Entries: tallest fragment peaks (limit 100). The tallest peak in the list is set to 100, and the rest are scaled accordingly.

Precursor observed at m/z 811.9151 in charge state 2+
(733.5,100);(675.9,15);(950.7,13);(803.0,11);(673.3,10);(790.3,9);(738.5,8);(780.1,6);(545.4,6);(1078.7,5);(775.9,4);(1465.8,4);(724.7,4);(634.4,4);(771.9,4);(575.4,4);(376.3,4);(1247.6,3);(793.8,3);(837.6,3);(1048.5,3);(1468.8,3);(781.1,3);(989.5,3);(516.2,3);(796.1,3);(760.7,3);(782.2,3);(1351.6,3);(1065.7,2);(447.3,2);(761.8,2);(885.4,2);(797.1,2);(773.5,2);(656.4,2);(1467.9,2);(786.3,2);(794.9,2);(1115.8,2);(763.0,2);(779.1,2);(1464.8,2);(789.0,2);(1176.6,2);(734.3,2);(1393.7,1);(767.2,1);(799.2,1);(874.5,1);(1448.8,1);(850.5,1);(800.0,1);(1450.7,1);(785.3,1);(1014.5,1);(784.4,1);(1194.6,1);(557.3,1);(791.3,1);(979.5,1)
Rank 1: [+42.0106]-DDREDLVYQAK[+229.1629]
Conf.: very strong, 99%
Close rivals: none close
Modifications: acetylation on the N-terminus and a TMT 6/10/11-plex tag on K11 | Elemental formula: C67[13C]4H112N17[15N]O25 | Intensity explained: 63% | Source protein: 14-3-3 protein epsilon (YWHAE, P62258) | Residues: 2-12 | Protein's organism: Homo sapiens | Precursor neutral mass: 1621.816 Da
Interpreted peaks: 376.3 [y1]; 447.3 [y2]; 575.4 [y3]; 656.4 [b5-17]; 673.3 [b5]; 675.9 [y9^2]; 733.5 [y10^2]; 738.5 [y4]; 803.0 [parent-18^2]; 837.6 [y5]; 885.4 [b7]; 950.7 [y6]; 1048.5 [b8]; 1065.7 [y7]; 1247.6 [b10]; 1465.8 [y10]

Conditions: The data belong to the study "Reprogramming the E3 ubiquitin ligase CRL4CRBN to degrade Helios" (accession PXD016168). The specimen is from Homo sapiens. Sample conditions: run type: fraction series; strain: Jurkat; material: cells; health: T-cell acute lymphoblastic leukemia cell line; time: 4 hours; tmt channels: vehicle (DMSO) x3, ALV1 1 µM, ALV2 1 µM; fraction: 11. Protease for the digest: trypsin. MS/MS on Orbitrap Fusion Lumos, fragmentation by CID. Fragment m/z values are accurate only to about 0.5.